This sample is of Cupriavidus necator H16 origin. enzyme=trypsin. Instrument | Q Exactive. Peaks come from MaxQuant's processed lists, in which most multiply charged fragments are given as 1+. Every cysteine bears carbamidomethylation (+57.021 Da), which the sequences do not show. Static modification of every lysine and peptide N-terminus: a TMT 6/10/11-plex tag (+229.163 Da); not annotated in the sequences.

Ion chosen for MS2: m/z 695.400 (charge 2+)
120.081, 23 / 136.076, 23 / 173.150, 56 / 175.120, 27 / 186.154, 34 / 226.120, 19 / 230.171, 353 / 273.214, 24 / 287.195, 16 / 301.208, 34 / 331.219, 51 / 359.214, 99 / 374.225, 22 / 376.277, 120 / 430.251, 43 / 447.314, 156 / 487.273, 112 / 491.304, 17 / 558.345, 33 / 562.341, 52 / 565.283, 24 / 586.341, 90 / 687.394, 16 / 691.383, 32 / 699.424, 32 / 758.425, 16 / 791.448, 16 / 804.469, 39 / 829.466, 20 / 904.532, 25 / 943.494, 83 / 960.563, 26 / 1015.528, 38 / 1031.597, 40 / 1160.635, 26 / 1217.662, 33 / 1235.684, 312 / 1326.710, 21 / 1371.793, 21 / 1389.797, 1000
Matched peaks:
m/z 230.17: intact tag
m/z 331.22: a1
m/z 359.21: b1
m/z 376.28: y1
m/z 430.25: b2
m/z 447.31: y2
m/z 487.27: b3
m/z 558.35: a4
m/z 562.34: y3
m/z 586.34: b4
m/z 691.38: y4
m/z 699.42: b5
m/z 804.47: y5
m/z 943.49: b7
m/z 960.56: y7
m/z 1031.60: y8
m/z 1389.80: p
Putative peptide: EAGVIEDAK 99%
Calculated mass: 1388.7917 Da; Explained intensity: 73%; Cleavages seen: 8 of 8; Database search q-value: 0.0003; Protein match: Iron-sulfur cluster assembly scaffold protein IscU (iscU, Q0KCH1); Species: Cupriavidus necator; Neutral mass: 1388.785 Da; Cleavage: one end was not made by the enzyme